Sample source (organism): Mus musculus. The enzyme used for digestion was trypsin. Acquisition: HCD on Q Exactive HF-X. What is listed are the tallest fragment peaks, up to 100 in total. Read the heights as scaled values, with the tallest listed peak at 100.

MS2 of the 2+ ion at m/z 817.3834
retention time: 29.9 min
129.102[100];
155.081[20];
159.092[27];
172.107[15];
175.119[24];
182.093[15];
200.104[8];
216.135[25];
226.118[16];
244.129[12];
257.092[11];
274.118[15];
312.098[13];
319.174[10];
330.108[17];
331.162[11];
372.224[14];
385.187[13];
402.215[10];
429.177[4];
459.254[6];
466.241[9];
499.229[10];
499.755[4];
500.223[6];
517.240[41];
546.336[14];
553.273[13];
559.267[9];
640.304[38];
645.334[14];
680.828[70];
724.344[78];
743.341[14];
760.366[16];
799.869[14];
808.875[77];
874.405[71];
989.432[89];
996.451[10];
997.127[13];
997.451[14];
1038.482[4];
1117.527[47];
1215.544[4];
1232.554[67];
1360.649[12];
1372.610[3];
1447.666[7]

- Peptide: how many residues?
  Number of residues: 14.

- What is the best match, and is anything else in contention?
  WSKDKDAYSSFGSR
Reliability: very high

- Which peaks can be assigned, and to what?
  175.119 [y1], 319.174 [y3], 466.241 [y4], 553.273 [y5], 640.304 [y6], 874.405 [y8], 989.432 [y9], 1117.527 [y10], 559.267 [y10²⁺], 1232.554 [y11], 1360.649 [y12], 680.828 [y12²⁺], 724.344 [y13²⁺], 274.118 [b2], 402.215 [b3], 517.240 [b4], 645.334 [b5], 760.366 [b6], 1372.610 [b12], 385.187 [b3-NH3], 499.229 [b4-H2O], 743.341 [b6-NH3], 808.875 [precursor-NH3²⁺], 216.135 [SK internal], 244.129 [KD internal], 331.162 [SKD internal], 372.224 [KDK internal], 459.254 [SKDK internal], 159.092 [Imm-W]